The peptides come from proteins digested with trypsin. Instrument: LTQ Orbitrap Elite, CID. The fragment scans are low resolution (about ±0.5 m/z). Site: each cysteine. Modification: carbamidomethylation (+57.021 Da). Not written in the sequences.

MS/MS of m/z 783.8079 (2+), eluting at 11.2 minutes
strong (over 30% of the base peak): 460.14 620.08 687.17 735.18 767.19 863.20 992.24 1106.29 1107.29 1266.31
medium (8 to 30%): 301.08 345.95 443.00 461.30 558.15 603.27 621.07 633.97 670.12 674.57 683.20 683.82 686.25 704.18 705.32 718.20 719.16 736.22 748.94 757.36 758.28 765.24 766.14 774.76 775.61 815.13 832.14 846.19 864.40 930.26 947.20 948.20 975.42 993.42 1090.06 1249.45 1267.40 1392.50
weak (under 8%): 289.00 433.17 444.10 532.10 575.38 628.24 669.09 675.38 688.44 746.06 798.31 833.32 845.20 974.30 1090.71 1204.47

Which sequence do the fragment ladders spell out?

The 2+ precursor ion, m/z 783.8079, has neutral mass 1565.601 Da.

The y series is read from the C-terminus and starts from water plus a proton (19.018):
y2 289.00: +269.98 = tentatively N + R, order unknown
y3 345.95: +56.95 = G
y4 460.14: +114.19 = N
y5 620.08: +159.94 = C(+57.02)
y6 735.18: +115.10 = D
y7 863.20: +128.02 = K/Q
y8 992.24: +129.04 = E
y9 1106.29: +114.05 = N
y10 1266.31: +160.02 = C(+57.02)
Beyond the last y ion, up to the whole peptide (MH+): 300.30 = tentatively H + Y, or N + W, order unknown

The b ladder begins at 1.007 (a proton) and is read from the N-terminus:
b(n) 301.08: +300.07 = tentatively H + Y, or N + W, order unknown
b(n) 704.18: +403.10 = a stretch of undetermined residues
b(n) 832.14: +127.96 = K/Q
b(n) 947.20: +115.06 = D
b(n) 1392.50: +445.30 = a stretch of undetermined residues
From the final b ion to the whole peptide (MH+ minus water): 156.10 = R

Given the precursor mass, the b ion at 1392.50 and the y ion at 289.00 break bonds that are 113.88 apart: N

Putting the steps together: [300.07 Da]CNE(K/Q)DCNGNR. This is not a full sequence.

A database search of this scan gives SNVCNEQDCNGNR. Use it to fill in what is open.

300.07 = SNV (calculated 300.143)
Whole peptide: calculated 1565.595 Da, measured 1565.601.

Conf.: 99%
Labelled peaks: y2 at 289.00; y3 at 345.95; y4 at 460.14; y5 at 620.08; y6 at 735.18; y7 at 863.20; y8 at 992.24; y9 at 1106.29; y10 at 1266.31; y11++ at 683.20; b3 at 301.08; b6 at 704.18; b7 at 832.14; b8 at 947.20; b12 at 1392.50; y6-NH3 at 718.20; y7-H2O at 845.20; y7-NH3 at 846.19; y8-H2O at 974.30; b4-H2O at 443.00; b5-NH3 at 558.15; b7-NH3 at 815.13; b8-NH3 at 930.26; a4 at 433.17; parent-H2O++ at 774.76; y5 M+1 at 621.07; b6 M+1 at 705.32; y6 M+1 at 736.22; b7 M+1 at 833.32; y7 M+1 at 864.40; b8 M+1 at 948.20; y8 M+1 at 993.42; y10 M+1 at 1267.40